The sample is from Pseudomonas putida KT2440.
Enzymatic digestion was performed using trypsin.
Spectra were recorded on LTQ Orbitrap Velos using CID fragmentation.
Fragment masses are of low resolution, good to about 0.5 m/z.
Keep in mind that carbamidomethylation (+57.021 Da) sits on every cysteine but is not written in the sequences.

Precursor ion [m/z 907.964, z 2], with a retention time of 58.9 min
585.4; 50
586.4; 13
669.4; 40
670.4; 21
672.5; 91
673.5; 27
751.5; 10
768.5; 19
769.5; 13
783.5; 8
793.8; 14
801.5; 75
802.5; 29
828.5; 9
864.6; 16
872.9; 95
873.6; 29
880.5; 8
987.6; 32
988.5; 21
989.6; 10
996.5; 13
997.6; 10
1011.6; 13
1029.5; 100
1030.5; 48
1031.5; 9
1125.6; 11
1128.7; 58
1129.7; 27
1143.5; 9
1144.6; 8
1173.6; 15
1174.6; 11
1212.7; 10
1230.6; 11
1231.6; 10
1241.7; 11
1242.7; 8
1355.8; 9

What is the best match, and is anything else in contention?
SVSWNLVEVESPELAR (very high)

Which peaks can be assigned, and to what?
585.4 = y(5) | 672.5 = y(6) | 801.5 = y(7) | 1029.5 = y(9) | 1128.7 = y(10) | 1241.7 = y(11) | 1355.8 = y(12) | 864.6 = y(15)^2 | 1143.5 = b(10) | 1230.6 = b(11) | 783.5 = y(7)-H2O | 1011.6 = y(9)-H2O | 669.4 = b(6)-H2O | 768.5 = b(7)-H2O | 996.5 = b(9)-H2O | 1125.6 = b(10)-H2O | 1212.7 = b(11)-H2O | 586.4 = y(5) iso1 | 673.5 = y(6) iso1 | 802.5 = y(7) iso1 | 1030.5 = y(9) iso1 | 1129.7 = y(10) iso1 | 1231.6 = b(11) iso1 | 1242.7 = y(11) iso1

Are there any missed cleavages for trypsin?
No site was missed.

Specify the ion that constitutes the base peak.
The peak at m/z 1029.5 is y(9): the last 9 residues (EVESPELAR), charge 1+.

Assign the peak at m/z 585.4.
The signal at m/z 585.4 is annotated y(5): the last 5 residues (PELAR), charge 1+.

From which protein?
Polyamine ABC transporter, periplasmic polyamine-binding protein (PP_0412, Q88QS6), residues 74 to 89.